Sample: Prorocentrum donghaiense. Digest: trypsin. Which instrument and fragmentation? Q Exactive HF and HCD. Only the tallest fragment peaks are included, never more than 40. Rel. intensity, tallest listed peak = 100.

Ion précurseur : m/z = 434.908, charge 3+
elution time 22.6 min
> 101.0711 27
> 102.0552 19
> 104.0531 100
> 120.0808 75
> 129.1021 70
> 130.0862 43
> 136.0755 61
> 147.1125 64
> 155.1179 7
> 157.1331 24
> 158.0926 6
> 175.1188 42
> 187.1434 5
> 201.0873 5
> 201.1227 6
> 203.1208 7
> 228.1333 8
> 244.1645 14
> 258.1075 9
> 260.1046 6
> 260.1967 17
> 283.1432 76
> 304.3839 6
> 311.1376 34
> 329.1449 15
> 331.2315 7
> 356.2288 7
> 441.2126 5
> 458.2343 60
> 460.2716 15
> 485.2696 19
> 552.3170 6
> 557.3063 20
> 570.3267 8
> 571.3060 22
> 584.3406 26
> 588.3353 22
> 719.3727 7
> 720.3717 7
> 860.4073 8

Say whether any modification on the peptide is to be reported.
None.

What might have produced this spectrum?
1) KNIEVMQEAIK [0.99]

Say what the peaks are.
101.07,imm(Q)
102.06,imm(E)
104.05,imm(M)
129.10,y1-H2O
130.09,y1-NH3
147.11,y1
260.20,y2
329.14,int QEA
331.23,y3
356.23,b3
460.27,y4
485.27,b4
570.33,y5-H2O
571.31,y5-NH3
584.34,b5
588.34,y5
719.37,y6